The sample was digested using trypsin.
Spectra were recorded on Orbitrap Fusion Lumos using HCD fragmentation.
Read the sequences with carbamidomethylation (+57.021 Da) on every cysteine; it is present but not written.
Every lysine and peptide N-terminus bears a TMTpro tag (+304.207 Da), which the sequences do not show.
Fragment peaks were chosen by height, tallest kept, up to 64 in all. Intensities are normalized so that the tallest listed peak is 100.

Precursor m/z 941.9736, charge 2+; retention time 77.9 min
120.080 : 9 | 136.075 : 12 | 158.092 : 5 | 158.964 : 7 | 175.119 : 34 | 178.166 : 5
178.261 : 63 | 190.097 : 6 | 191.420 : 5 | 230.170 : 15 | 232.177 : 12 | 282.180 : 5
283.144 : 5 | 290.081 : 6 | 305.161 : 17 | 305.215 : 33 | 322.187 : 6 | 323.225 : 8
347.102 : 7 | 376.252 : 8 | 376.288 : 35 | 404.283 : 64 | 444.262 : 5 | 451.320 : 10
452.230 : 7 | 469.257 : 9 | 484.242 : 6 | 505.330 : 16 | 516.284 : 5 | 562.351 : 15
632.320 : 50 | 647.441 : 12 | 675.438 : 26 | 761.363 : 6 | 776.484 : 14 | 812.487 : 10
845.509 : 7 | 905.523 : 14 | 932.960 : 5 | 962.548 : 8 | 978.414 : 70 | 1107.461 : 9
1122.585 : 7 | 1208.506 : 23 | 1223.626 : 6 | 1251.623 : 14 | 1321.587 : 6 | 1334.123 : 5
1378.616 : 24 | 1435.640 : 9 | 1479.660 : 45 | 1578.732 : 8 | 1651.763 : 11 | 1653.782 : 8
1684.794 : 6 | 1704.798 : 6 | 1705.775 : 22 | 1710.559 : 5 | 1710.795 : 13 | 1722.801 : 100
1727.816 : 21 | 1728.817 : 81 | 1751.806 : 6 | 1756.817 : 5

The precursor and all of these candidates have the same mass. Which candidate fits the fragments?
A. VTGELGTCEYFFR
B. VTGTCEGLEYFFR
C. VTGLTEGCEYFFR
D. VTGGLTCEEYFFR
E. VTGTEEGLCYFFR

Result: C, VTGLTEGCEYFFR. Matched b and y ion counts: 14 for A, 13 for B, 20 for C, 13 for D and 11 for E.

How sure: confident
Explained peaks:
978.414  y7
404.283  b1
632.320  y4
1479.660  y12
376.288  a1
175.119  y1
305.215  intact tag
675.438  b4
1378.616  y11
1208.506  y9
305.161  y2-NH3
505.330  b2
562.351  b3
1251.623  b9
776.484  b5
905.523  b6
136.075  imm. Y
647.441  a4
1107.461  y8
469.257  y3
120.080  imm. F
962.548  b7
347.102  internal EGC
452.230  y3-NH3
1122.585  b8
1321.587  y10
761.363  y5
322.187  y2
290.081  internal CE
1223.626  a9
932.960  parent-H2O++
158.092  y1-NH3